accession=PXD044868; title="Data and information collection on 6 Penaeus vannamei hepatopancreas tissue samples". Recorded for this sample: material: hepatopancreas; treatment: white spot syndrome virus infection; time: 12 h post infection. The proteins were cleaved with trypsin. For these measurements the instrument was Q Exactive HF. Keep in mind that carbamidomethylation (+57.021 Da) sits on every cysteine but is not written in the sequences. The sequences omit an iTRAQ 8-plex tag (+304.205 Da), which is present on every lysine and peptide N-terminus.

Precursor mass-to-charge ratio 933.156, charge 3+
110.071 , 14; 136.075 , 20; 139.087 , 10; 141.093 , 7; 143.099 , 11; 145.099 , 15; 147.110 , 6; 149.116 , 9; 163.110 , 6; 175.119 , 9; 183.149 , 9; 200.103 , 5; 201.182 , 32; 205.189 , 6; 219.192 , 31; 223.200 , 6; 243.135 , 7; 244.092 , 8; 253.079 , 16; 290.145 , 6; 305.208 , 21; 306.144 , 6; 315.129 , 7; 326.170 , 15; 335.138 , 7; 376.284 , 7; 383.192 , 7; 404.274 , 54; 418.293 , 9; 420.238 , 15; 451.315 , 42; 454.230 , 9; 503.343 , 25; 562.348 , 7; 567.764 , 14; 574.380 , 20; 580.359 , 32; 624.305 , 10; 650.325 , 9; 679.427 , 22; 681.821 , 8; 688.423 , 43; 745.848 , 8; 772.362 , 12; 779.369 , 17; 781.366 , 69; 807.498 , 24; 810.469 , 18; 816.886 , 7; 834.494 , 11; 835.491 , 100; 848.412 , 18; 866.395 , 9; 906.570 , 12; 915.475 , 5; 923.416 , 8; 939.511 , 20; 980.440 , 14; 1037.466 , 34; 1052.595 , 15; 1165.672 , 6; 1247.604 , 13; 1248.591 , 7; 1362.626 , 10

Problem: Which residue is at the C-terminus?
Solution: That is lysine (K).

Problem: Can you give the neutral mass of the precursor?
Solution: Evaluating 3 × (m/z − 1.00728) gives 2796.446 Da.

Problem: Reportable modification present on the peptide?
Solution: No reportable modification.

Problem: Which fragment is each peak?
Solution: 451.315 -> y1 | 580.359 -> y2 | 679.427 -> y3 | 810.469 -> y4 | 939.511 -> y5 | 1052.595 -> y6 | 1165.672 -> y7 | 420.238 -> b1 | 650.325 -> b3 | 779.369 -> b4 | 866.395 -> b5 | 923.416 -> b6 | 980.440 -> b7 | 1037.466 -> b8 | 1247.604 -> b10 | 1362.626 -> b11 | 562.348 -> y2-H2O | 315.129 -> internal DQA | 326.170 -> internal PLD | 383.192 -> internal GPLD | 454.230 -> internal PLDQ

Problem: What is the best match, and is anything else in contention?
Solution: DTEESGGGPLDQAALLEMVEK
Confidence: 0.99